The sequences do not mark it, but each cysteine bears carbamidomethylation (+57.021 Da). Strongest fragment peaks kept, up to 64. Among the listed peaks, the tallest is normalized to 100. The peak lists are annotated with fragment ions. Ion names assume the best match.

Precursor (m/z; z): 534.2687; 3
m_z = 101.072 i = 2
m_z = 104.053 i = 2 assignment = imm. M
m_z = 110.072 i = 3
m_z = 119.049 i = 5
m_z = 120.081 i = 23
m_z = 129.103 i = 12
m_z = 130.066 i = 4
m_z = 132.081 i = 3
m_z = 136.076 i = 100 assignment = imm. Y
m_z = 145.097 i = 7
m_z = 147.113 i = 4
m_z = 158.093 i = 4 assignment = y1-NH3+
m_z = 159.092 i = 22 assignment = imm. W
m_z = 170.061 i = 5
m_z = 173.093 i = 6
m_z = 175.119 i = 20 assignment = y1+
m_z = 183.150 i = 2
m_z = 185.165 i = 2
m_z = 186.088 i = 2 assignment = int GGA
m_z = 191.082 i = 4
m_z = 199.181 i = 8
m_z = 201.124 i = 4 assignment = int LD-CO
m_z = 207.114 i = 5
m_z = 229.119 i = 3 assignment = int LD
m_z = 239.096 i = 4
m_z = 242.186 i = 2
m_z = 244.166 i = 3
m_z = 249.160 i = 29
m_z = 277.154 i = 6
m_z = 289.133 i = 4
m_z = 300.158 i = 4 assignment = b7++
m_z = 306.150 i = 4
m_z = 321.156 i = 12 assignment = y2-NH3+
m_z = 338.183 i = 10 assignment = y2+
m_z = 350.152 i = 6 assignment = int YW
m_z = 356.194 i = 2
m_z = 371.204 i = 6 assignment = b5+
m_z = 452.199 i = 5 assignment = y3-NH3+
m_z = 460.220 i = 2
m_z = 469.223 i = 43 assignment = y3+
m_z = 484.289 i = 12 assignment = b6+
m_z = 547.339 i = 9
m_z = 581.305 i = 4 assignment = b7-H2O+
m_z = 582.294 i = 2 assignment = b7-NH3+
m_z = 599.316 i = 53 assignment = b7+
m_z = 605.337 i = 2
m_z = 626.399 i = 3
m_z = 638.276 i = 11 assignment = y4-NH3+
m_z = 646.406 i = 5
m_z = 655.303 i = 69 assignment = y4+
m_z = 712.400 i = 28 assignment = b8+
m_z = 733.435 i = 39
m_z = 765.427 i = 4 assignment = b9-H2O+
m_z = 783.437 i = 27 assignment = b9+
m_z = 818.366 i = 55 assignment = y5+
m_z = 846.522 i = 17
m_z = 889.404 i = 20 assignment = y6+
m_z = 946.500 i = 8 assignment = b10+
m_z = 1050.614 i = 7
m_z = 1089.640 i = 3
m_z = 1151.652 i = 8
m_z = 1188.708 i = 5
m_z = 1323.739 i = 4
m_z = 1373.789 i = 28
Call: KGGGALDLAYWMYR
How sure: firm
Other possibilities: none
Mods: none
Formula: C74H109N19O19S
Calculated monoisotopic mass: 1599.7868 Da
Protein match: Phosphoinositide-binding protein, putative (Tb09.211.4240, Q38D86)
Residues: 17-30

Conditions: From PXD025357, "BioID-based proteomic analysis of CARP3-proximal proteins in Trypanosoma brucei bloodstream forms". Taxon: Trypanosoma brucei. Recorded for this sample: material: cells; time: bloodstream form. The proteins had been digested by trypsin. The instrument used was Q Exactive. Note that fragments of known charge are reported as if singly charged.